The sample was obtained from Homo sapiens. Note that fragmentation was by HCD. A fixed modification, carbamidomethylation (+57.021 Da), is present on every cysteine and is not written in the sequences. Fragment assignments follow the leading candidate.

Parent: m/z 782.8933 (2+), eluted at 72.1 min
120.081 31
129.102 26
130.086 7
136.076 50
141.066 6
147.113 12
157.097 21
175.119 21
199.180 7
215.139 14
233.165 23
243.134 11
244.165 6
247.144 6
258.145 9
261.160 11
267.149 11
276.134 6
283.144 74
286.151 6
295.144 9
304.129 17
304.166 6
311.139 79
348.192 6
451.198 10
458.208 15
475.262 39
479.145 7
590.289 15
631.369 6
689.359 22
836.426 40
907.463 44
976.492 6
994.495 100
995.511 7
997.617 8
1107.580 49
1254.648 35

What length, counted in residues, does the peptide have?
13 residues in total.

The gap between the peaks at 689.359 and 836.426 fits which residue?
It works out to 147.067, which fits phenylalanine (F) (residue mass 147.068).

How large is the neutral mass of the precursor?
From (m/z − 1.00728) × 2 we get 1563.772 Da.

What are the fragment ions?
175.12,y1
475.26,y4
590.29,y5
689.36,y6
836.43,y7
907.46,y8
994.50,y9
1107.58,y10
1254.65,y11
311.14,b2
458.21,b3
286.15,y2-NH3
976.49,y9-H2O
283.14,a2
233.17,int. FL-CO
247.14,int. FV
261.16,int. FL
267.15,int. FF-CO
295.14,int. FF
348.19,int. FLS
120.08,immonium F
136.08,immonium Y

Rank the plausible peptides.
YFFLSAFVDTAQR
Match confidence: confident, 99%